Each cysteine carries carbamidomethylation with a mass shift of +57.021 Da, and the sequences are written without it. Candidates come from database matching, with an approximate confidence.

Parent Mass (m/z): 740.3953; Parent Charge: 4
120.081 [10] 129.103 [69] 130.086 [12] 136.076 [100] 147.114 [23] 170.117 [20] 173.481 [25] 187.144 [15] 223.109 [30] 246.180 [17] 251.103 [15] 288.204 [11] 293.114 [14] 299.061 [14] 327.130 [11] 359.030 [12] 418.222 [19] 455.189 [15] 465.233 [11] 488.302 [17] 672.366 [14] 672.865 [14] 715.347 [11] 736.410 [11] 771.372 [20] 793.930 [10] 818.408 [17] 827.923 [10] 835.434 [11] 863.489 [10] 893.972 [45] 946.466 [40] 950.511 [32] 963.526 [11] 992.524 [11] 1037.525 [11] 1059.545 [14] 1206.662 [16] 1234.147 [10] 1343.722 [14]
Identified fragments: {"147.114": "y1 +K", "246.180": "y2 +V", "488.302": "y4 +EL", "863.489": "y7 +LFD", "992.524": "y8 +E", "1206.662": "y9 +K[+86.0368]", "1343.722": "y10 +H", "672.366": "y10^2", "736.410": "y11^2 +K", "793.930": "y12^2 +D", "893.972": "y14^2 +AE", "950.511": "y15^2 +L", "1234.147": "y20^2", "251.103": "b2 +YS", "818.408": "b7", "946.466": "b8 +Q", "1059.545": "b9 +I", "129.103": "y1-H2O", "130.086": "y1-NH3", "223.109": "a2", "327.130": "internal PND", "455.189": "internal PNDQ", "120.081": "imm(F)", "136.076": "imm(Y)", "672.865": "y10^2 iso1"}
Proposed peptide: YSLKPNDQILAEDKHK[+86.0368]ELFDELVK
Confidence: 0.90
PTMs: hydroxyisobutyrylation on K16
Error: +4.6 ppm
Species: Mus musculus
Order not shown by the fragments: Y1-S2, L3-K4, P5-D7, A11-E12, L18-D20, E21-L22

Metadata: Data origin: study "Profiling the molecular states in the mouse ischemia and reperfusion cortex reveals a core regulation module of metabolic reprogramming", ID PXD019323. Origin (species): Mus musculus. Peptides were generated by digestion with trypsin. Precursors were fragmented using HCD; instrument: Q Exactive Plus.